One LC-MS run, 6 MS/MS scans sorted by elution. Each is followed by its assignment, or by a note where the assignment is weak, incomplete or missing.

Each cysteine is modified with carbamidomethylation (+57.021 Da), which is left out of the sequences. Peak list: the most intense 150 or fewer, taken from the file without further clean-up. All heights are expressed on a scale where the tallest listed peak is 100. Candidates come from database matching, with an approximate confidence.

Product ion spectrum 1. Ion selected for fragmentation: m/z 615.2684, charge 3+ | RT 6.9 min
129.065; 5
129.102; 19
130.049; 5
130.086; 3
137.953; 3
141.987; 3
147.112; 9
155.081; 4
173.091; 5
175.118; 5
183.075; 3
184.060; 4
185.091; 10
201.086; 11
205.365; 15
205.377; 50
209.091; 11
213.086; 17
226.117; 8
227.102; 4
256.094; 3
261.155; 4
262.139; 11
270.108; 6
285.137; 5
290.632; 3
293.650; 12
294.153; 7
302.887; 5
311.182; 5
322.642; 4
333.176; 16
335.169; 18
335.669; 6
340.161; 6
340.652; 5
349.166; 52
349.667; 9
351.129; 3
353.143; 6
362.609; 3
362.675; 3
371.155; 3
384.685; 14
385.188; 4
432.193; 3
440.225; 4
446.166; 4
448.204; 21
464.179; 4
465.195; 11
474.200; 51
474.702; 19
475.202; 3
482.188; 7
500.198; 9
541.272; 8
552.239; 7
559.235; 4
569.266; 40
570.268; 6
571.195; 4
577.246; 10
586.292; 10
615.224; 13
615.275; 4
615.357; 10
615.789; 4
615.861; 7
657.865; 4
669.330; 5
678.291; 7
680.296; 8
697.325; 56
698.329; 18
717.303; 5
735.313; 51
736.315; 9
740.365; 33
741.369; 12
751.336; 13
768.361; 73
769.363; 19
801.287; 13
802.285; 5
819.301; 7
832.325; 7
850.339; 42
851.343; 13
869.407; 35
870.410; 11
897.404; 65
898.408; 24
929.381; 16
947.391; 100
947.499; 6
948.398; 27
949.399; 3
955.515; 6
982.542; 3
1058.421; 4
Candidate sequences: {"[Delta:H(2)C(2)]-QREEQAEPDGTEDADK": "highly likely"}
Theoretical neutral mass: 1842.7868 Da
Share of listed intensity explained: 80%
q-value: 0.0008
Residues whose order the peaks leave open: none
Peak assignments: y1-H2O 129.102 | y1-NH3 130.086 | y1 147.112 | b1 155.081 | int(AE-CO) 173.091 | int(AE-H2O) 183.075 | int(PD-CO) 185.091 | int(AE) 201.086 | int(EP-H2O) 209.091 | int(PD) 213.086 | int(EP) 227.102 | y2 262.139 | int(PDG) 270.108 | b4^2 285.137 | b2 311.182 | y3 333.176 | b5-H2O^2 340.161 | b5-NH3^2 340.652 | b5^2 349.166 | b5^2 M+1 349.667 | int(PDGT) 371.155 | b6^2 384.685 | b6^2 M+1 385.188 | b3 440.225 | y4 448.204 | y9-H2O^2 465.195 | y9^2 474.200 | y9^2 M+1 474.702 | y9^2 M+2 475.202 | int(PDGTE) 500.198 | a4 541.272 | b4-NH3 552.239 | y5-H2O 559.235 | b4 569.266 | b4 M+1 570.268 | y5 577.246 | int(PDGTED) 615.224 | a5 669.330 | y6 678.291 | b5-NH3 680.296 | b5 697.325 | b5 M+1 698.329 | y7-H2O 717.303 | y7 735.313 | y7 M+1 736.315 | a6 740.365 | a6 M+1 741.369 | b6-NH3 751.336 | b6 768.361 | b6 M+1 769.363 | y8-H2O 832.325 | y8 850.339 | y8 M+1 851.343 | a7 869.407 | a7 M+1 870.410 | b7 897.404 | b7 M+1 898.408 | y9-H2O 929.381 | y9 947.391 | y9 M+1 948.398 | y9 M+2 949.399 | y10-H2O 1058.421

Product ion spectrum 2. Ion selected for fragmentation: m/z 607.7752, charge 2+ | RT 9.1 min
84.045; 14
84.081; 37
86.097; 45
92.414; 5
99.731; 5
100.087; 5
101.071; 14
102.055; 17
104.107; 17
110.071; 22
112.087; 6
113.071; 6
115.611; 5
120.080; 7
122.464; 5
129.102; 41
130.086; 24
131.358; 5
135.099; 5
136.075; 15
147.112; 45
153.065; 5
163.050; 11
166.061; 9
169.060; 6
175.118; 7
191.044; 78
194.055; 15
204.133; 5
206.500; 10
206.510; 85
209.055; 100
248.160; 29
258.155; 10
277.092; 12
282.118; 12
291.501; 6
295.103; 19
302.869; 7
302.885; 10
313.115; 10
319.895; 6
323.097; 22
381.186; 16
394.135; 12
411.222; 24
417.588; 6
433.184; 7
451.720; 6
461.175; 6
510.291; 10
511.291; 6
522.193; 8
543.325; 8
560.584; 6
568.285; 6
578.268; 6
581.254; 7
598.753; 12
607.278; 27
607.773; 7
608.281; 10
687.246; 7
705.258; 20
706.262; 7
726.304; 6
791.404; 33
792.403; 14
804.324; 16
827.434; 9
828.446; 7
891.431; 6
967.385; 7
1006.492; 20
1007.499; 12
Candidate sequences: {"EGSQGSHVYTK + a sodium ion in place of a proton (+21.982 Da) (site open)": "highly likely"}
Peak assignments: immonium Q-NH3 84.045 | immonium K-NH3 84.081 | immonium Q 101.071 | immonium H 110.071 | y1-H2O 129.102 | y1-NH3 130.086 | immonium Y 136.075 | y1 147.112 | b2-H2O 191.044 | b2 209.055 | y2 248.160 | int(GSH) 282.118 | int(GSHV) 381.186 | y3 411.222 | y8-NH3^2 451.720 | y4 510.291 | y4 M+1 511.291 | precursor^2 607.773 | b7-H2O 687.246 | b7 705.258 | b7 M+1 706.262 | y7 791.404 | y7 M+1 792.403 | b8 804.324 | b9 967.385 | y9 1006.492 | y9 M+1 1007.499

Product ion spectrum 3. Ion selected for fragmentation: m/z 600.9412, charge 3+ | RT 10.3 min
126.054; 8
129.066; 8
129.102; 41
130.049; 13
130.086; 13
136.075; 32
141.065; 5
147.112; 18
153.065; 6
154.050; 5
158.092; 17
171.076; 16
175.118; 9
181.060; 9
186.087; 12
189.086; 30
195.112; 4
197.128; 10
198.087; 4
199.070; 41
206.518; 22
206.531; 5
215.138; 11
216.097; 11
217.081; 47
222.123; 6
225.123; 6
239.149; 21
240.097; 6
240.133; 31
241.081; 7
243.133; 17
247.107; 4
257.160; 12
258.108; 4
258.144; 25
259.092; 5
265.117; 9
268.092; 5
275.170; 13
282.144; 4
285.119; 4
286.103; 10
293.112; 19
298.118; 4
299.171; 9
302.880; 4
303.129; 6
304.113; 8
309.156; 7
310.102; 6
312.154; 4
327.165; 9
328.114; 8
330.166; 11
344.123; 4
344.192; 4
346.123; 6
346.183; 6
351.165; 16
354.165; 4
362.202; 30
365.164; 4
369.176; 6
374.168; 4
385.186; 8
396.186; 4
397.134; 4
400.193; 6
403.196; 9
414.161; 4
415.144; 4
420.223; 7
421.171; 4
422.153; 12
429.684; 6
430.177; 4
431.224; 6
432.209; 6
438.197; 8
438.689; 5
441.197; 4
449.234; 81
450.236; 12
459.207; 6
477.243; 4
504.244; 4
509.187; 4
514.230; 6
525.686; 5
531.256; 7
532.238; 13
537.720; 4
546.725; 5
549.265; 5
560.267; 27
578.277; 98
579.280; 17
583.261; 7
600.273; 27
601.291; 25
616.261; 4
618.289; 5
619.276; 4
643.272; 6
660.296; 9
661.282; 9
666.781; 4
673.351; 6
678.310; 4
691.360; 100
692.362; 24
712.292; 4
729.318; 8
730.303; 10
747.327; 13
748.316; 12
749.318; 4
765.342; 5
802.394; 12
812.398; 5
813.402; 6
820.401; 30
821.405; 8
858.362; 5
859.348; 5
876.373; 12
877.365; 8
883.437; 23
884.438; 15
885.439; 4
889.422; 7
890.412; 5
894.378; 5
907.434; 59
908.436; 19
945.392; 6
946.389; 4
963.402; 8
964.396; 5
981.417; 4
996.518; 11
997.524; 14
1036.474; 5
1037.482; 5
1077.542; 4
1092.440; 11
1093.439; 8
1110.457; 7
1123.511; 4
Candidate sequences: {"QKYEESQ[Deamidated]SELESSQK": "almost certain"}
Theoretical neutral mass: 1799.8061 Da
Share of listed intensity explained: 69%
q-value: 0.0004
Residues whose order the peaks leave open: Q1-K2
Peak assignments: y1-H2O 129.102 | y1-NH3 130.086 | immonium Y 136.075 | y1 147.112 | int(ES-CO) 189.086 | int(SQ-H2O) 198.087 | int(ES-H2O) 199.070 | int(EL-CO) 215.138 | int(SQ) 216.097 | int(ES) 217.081 | y4^2 225.123 | b2-H2O 239.149 | b2-NH3 240.133 | int(EE-H2O) 241.081 | int(EL) 243.133 | b2 257.160 | y2-NH3 258.144 | int(EE) 259.092 | int(YE-CO) 265.117 | y2 275.170 | int(SSQ-H2O) 285.119 | int(SQ[Deamidated]S-H2O) 286.103 | int(YE) 293.112 | int(SSQ) 303.129 | int(SQ[Deamidated]S) 304.113 | int(SEL-H2O) 312.154 | int(EES-H2O) 328.114 | int(SEL) 330.166 | y3-H2O 344.192 | int(EES) 346.123 | y6^2 346.183 | y3 362.202 | b6-H2O^2 374.168 | b3-NH3 403.196 | b3 420.223 | int(YEE) 422.153 | y4-H2O 431.224 | y4-NH3 432.209 | b7-H2O^2 438.689 | y4 449.234 | y4 M+1 450.236 | int(Q[Deamidated]SEL) 459.207 | int(YEES) 509.187 | b4-H2O 531.256 | b4-NH3 532.238 | b9-H2O^2 546.725 | b4 549.265 | y5-H2O 560.267 | y5 578.277 | y5 M+1 579.280 | b5-H2O 660.296 | b5-NH3 661.282 | y6-H2O 673.351 | b5 678.310 | y6 691.360 | y6 M+1 692.362 | b6-H2O 747.327 | b6-NH3 748.316 | b6-NH3 M+1 749.318 | b6 765.342 | y7-H2O 802.394 | y7 820.401 | y7 M+1 821.405 | b7-H2O 876.373 | y8-H2O 889.422 | y8-NH3 890.412 | b7 894.378 | y8 907.434 | y8 M+1 908.436 | b8-H2O 963.402 | b8 981.417 | y9 1036.474 | y9 M+1 1037.482 | b9-H2O 1092.440 | b9-H2O M+1 1093.439 | b9 1110.457 | y10 1123.511

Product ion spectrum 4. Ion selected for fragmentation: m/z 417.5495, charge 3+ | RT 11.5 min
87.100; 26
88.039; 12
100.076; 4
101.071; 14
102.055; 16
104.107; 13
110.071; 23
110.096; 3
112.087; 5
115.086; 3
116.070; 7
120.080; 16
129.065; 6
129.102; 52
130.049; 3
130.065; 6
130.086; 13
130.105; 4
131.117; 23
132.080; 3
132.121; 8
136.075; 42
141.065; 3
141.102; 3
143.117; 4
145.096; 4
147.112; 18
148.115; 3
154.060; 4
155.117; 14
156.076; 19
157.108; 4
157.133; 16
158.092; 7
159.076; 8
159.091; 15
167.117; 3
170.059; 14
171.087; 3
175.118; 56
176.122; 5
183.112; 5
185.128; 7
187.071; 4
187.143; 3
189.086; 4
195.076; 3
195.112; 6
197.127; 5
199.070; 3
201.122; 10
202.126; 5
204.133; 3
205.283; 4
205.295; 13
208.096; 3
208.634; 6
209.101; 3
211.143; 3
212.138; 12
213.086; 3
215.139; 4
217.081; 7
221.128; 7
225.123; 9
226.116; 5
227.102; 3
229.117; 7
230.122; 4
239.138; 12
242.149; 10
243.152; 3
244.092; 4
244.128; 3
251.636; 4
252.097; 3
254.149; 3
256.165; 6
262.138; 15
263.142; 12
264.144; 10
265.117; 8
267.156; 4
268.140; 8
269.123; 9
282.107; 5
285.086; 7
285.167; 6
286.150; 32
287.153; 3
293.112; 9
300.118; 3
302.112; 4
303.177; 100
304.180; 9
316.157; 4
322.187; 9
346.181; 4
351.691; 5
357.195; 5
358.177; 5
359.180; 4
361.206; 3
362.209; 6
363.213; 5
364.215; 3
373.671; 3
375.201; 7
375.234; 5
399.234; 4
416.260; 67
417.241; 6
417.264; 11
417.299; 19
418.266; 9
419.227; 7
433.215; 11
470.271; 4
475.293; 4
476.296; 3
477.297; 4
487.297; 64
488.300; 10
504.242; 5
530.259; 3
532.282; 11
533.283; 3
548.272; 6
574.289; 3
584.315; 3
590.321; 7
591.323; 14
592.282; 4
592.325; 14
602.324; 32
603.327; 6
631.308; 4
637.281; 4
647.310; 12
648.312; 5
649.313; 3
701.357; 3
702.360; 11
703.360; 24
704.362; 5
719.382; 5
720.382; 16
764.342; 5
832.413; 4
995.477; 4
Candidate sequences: {"[Delta:H(2)C(2)]-TKYETDAIQR": "highly likely"}
Theoretical neutral mass: 1249.6303 Da
Share of listed intensity explained: 34%
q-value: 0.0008
Residues whose order the peaks leave open: T1-K2
Peak assignments: immonium D 88.039 | a1 100.076 | immonium Q 101.071 | immonium E 102.055 | immonium R-NH3 112.087 | immonium Y 136.075 | y1-H2O 157.108 | y1-NH3 158.092 | y1 175.118 | y1 M+1 176.122 | y3^2 208.634 | b2-NH3 239.138 | b2 256.165 | y2-H2O 285.167 | y2-NH3 286.150 | y2-NH3 M+1 287.153 | y2 303.177 | y2 M+1 304.180 | b5-H2O^2 316.157 | b6-H2O^2 373.671 | y3-NH3 399.234 | b3 419.227 | y4-NH3 470.271 | y4 487.297 | y4 M+1 488.300 | b4-H2O 530.259 | b4 548.272 | y5-H2O 584.315 | y5 602.324 | y5 M+1 603.327 | b5-H2O 631.308 | b6 764.342 | y7 832.413 | y8 995.477

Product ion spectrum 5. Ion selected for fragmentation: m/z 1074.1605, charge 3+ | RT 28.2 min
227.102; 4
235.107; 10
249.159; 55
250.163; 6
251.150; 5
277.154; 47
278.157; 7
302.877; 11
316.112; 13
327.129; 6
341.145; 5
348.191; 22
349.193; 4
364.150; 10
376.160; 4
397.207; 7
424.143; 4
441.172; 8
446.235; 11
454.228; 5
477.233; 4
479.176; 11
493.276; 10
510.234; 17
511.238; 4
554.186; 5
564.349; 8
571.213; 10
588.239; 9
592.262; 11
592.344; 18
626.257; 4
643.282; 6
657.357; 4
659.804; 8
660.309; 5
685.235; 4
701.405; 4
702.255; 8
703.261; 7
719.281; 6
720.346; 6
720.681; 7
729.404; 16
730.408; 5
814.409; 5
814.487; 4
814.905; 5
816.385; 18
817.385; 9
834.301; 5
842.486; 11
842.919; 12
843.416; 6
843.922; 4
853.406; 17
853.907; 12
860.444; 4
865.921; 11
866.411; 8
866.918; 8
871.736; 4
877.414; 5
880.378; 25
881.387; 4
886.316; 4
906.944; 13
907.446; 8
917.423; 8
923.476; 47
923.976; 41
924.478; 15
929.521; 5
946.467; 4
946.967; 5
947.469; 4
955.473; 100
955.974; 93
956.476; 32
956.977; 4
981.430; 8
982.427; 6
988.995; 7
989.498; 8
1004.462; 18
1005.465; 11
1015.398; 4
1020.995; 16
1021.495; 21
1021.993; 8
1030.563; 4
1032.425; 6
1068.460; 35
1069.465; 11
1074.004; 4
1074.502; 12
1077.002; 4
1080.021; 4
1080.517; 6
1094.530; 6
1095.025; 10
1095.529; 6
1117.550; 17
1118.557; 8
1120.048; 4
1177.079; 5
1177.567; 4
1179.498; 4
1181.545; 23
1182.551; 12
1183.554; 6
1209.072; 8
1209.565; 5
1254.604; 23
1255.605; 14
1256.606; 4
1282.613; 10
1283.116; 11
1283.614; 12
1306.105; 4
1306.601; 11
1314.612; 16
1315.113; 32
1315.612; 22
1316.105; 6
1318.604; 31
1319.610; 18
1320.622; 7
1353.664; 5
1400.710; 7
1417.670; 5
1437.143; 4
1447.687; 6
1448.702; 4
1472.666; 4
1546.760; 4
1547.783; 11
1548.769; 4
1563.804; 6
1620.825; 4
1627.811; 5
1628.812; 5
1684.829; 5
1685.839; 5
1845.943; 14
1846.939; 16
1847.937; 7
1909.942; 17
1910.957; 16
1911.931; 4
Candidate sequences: {"IYAEDPDNNFMPGAGPLVHLSTPSADM[Oxidation]STR via the M+1 peak": "highly likely"}
Theoretical neutral mass: 3218.4649 Da
Share of listed intensity explained: 79%
Residues whose order the peaks leave open: I1-Y2, P6-N9, G13-A14, P16-L17, P23-D26, M27-S28, T29-R30
Peak assignments: int(YA) 235.107 | a2 249.159 | a2 M+1 250.163 | int(HL) 251.150 | b2 277.154 | b2 M+1 278.157 | int(AED) 316.112 | int(PDN) 327.129 | b3 348.191 | b3 M+1 349.193 | int(YAE) 364.150 | int(NNF) 376.160 | int(PDNN) 441.172 | y4-CH4SO 446.235 | b4 477.233 | int(YAED) 479.176 | int(PGAGPL) 493.276 | y4 510.234 | y4 M+1 511.238 | int(PDNNF) 588.239 | b5 592.262 | y12^2 659.804 | y12^2 M+1 660.309 | int(PDNNFM) 719.281 | y15^2 814.409 | y15^2 M+1 814.905 | y8-CH4SO 816.385 | y8-CH4SO M+1 817.385 | y16^2 842.919 | y16^2 M+1 843.416 | y16^2 M+2 843.922 | y8 880.378 | y8 M+1 881.387 | y18^2 906.944 | y18^2 M+1 907.446 | y19-CH4SO^2 923.476 | y19-CH4SO^2 M+1 923.976 | y19-CH4SO^2 M+2 924.478 | y19-H2O^2 946.467 | y19-NH3^2 946.967 | y19-NH3^2 M+1 947.469 | y19^2 955.473 | y19^2 M+1 955.974 | y19^2 M+2 956.476 | y19^2 M+3 956.977 | y9 981.430 | y9 M+1 982.427 | y20-CH4SO^2 988.995 | y20-CH4SO^2 M+1 989.498 | y10-CH4SO 1004.462 | y10-CH4SO M+1 1005.465 | b9-NH3 1015.398 | y20^2 1020.995 | y20^2 M+1 1021.495 | y20^2 M+2 1021.993 | b9 1032.425 | y10 1068.460 | y10 M+1 1069.465 | y21^2 1094.530 | y21^2 M+1 1095.025 | y21^2 M+2 1095.529 | y11-CH4SO 1117.550 | y11-CH4SO M+1 1118.557 | b10 1179.498 | y11 1181.545 | y11 M+1 1182.551 | y11 M+2 1183.554 | y12-CH4SO 1254.604 | y12-CH4SO M+1 1255.605 | y12-CH4SO M+2 1256.606 | y25-CH4SO^2 1282.613 | y25-CH4SO^2 M+1 1283.116 | y25-CH4SO^2 M+2 1283.614 | y25-NH3^2 1306.105 | y25-NH3^2 M+1 1306.601 | y25^2 1314.612 | y25^2 M+1 1315.113 | y25^2 M+2 1315.612 | y25^2 M+3 1316.105 | y12 1318.604 | y12 M+1 1319.610 | y12 M+2 1320.622 | y13 1417.670 | b28^2 1472.666 | y15-CH4SO 1563.804 | y16-CH4SO 1620.825 | y15 1627.811 | y15 M+1 1628.812 | y16 1684.829 | y16 M+1 1685.839 | y19-CH4SO 1845.943 | y19-CH4SO M+1 1846.939 | y19-CH4SO M+2 1847.937 | y19 1909.942 | y19 M+1 1910.957

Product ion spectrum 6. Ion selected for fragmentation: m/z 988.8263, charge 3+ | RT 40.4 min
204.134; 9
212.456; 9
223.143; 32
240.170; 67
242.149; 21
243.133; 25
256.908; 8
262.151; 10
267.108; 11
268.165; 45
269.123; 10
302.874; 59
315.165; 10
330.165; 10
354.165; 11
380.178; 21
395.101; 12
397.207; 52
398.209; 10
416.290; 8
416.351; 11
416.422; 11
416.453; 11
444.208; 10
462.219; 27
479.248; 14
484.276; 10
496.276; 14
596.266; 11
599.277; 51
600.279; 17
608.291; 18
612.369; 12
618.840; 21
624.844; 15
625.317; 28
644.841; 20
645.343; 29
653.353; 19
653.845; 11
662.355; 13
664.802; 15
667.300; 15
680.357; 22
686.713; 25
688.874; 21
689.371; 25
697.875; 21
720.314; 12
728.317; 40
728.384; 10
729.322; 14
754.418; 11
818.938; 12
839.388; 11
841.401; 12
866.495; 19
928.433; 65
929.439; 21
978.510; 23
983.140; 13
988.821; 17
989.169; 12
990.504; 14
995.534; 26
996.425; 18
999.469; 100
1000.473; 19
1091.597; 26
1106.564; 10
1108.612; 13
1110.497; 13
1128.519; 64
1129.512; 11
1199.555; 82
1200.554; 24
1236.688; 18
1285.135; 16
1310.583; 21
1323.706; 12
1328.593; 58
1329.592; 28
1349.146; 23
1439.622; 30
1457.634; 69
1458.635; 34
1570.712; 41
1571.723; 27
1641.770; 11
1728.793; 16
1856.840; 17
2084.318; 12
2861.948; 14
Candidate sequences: {"[Delta:H(2)C(2)]-QLEVEKLELQSALEEAEASLEHEEGK": "more likely than not"}
Peak assignments: y2 204.134 | a2 240.170 | int(LQ) 242.149 | int(LE) 243.133 | int(EH) 267.108 | b2 268.165 | y3-H2O 315.165 | int(SLE) 330.165 | b3-NH3 380.178 | b3 397.207 | b3 M+1 398.209 | y4-H2O 444.208 | y4 462.219 | b4-NH3 479.248 | int(LELQ) 484.276 | b4 496.276 | y5 599.277 | y5 M+1 600.279 | b5-NH3 608.291 | b10^2 618.840 | b5 625.317 | b11-H2O^2 653.353 | b11-NH3^2 653.845 | b11^2 662.355 | y12^2 664.802 | b12-H2O^2 688.874 | b12-NH3^2 689.371 | b12^2 697.875 | y13-H2O^2 720.314 | y6 728.317 | y6 M+1 729.322 | b13^2 754.418 | b14^2 818.938 | y7 841.401 | b7 866.495 | y8 928.433 | y8 M+1 929.439 | b8-NH3 978.510 | precursor-NH3^3 983.140 | precursor^3 988.821 | b8 995.534 | y9 999.469 | y9 M+1 1000.473 | b9-NH3 1091.597 | b9 1108.612 | y10-H2O 1110.497 | y10 1128.519 | y11 1199.555 | y11 M+1 1200.554 | b10 1236.688 | y12-H2O 1310.583 | b11 1323.706 | y12 1328.593 | y12 M+1 1329.592 | y24^2 1349.146 | y13-H2O 1439.622 | y13 1457.634 | y13 M+1 1458.635 | y14 1570.712 | y14 M+1 1571.723 | y15 1641.770 | y16 1728.793 | y17 1856.840

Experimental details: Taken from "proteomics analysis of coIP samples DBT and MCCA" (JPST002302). Organism(s): Mus musculus. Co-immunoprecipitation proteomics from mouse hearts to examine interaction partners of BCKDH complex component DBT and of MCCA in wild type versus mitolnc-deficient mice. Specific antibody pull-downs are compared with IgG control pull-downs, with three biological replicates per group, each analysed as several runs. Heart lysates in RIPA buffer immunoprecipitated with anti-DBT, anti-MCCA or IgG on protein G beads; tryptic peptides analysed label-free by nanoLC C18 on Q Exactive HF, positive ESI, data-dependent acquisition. Recorded for this sample: genotype: wild type; treatment: anti-MCCA antibody pull-down. The digestion used trypsin. Fragmented using HCD.